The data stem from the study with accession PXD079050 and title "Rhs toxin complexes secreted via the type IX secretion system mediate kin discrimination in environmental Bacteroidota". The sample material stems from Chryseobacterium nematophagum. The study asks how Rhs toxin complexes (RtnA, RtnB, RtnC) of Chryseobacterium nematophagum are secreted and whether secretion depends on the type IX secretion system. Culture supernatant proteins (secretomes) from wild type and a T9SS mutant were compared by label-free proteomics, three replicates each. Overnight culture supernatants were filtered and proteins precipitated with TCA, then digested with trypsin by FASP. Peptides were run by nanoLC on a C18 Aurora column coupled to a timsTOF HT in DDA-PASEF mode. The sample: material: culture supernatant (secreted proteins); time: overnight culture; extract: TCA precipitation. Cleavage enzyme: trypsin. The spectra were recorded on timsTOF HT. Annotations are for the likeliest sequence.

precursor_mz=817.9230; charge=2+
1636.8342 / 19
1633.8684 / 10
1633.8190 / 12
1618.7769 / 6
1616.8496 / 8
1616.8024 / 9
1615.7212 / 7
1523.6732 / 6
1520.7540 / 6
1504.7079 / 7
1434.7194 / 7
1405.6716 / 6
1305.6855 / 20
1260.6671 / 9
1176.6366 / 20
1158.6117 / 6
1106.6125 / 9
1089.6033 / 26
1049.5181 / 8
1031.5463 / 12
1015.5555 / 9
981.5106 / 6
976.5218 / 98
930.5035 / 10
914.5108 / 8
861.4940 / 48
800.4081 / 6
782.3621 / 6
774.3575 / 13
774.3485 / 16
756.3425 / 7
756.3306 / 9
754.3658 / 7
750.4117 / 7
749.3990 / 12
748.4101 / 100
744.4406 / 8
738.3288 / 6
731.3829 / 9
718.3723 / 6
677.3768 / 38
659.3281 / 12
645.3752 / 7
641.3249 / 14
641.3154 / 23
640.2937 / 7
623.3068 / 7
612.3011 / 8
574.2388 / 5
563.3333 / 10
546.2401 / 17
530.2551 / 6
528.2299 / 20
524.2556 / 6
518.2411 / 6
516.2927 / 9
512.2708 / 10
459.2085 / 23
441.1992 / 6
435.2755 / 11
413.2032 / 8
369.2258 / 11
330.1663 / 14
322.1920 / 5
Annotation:
322.19,y2
435.28,y3
563.33,y4
677.38,y5
748.41,y6
861.49,y7
976.52,y8
1089.60,y9
1176.64,y10
1305.69,y11
1434.72,y12
330.17,b3
459.21,b4
546.24,b5
659.33,b6
774.35,b7
731.38,y6-NH3
1158.61,y10-H2O
441.20,b4-H2O
528.23,b5-H2O
641.32,b6-H2O
756.34,b7-H2O
Assignment: SLEESIDIANQLFR
P(correct): 99%
Runners-up: n/a
Molecular formula: C71H115N19O25
Monoisotopic mass: 1633.8312 Da
Mass error: +0.2 ppm
Matched intensity: 61%
Bond coverage: 11 of 13
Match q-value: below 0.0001
Precursor neutral mass: 1633.831 Da
Order taken from the database: S1-L2, F13-R14